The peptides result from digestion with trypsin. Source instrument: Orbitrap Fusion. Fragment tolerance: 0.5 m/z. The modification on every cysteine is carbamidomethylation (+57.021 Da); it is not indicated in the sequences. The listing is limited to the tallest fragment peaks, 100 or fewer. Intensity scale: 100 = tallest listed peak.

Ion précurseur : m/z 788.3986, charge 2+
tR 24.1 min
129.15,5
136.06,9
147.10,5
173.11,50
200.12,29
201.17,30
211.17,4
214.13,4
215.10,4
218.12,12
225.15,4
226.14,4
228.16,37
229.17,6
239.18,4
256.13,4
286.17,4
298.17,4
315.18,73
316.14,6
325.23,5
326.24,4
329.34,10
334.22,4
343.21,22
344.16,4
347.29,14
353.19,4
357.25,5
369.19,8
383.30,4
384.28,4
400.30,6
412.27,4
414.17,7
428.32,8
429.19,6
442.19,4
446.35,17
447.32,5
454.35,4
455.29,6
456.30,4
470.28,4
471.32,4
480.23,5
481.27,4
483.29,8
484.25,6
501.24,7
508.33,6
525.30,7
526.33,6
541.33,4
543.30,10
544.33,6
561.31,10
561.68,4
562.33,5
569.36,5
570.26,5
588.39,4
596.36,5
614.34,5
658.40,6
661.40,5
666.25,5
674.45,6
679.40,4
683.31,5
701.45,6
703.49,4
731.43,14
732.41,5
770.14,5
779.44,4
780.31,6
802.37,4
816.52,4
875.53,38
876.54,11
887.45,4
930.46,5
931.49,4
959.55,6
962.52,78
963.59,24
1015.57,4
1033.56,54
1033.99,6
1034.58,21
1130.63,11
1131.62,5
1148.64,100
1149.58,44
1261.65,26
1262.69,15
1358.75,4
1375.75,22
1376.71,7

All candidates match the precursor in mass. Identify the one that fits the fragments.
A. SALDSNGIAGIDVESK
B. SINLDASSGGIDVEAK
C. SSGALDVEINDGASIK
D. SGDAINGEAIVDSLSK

B, which is SINLDASSGGIDVEAK.

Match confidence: confident
Annotated peaks: 129.15 is y(1)-H2O, 147.10 is y(1), 173.11 is a(2), 200.12 is y(2)-H2O, 201.17 is b(2), 218.12 is y(2), 298.17 is b(3)-NH3, 315.18 is b(3), 347.29 is y(3), 400.30 is a(4), 446.35 is y(4), 447.32 is y(4) isotope, 525.30 is b(5)-H2O, 543.30 is b(5), 561.31 is y(5), 596.36 is b(6)-H2O, 614.34 is b(6), 674.45 is y(6), 683.31 is b(7)-H2O, 701.45 is b(7), 731.43 is y(7), 732.41 is y(7) isotope, 779.44 is parent-H2O 2+, 875.53 is y(9), 876.54 is y(9) isotope, 962.52 is y(10), 963.59 is y(10) isotope, 1033.56 is y(11), 1130.63 is b(12), 1148.64 is y(12), 1149.58 is y(12) isotope, 1261.65 is y(13), 1262.69 is y(13) isotope, 1375.75 is y(14), 1376.71 is y(14) isotope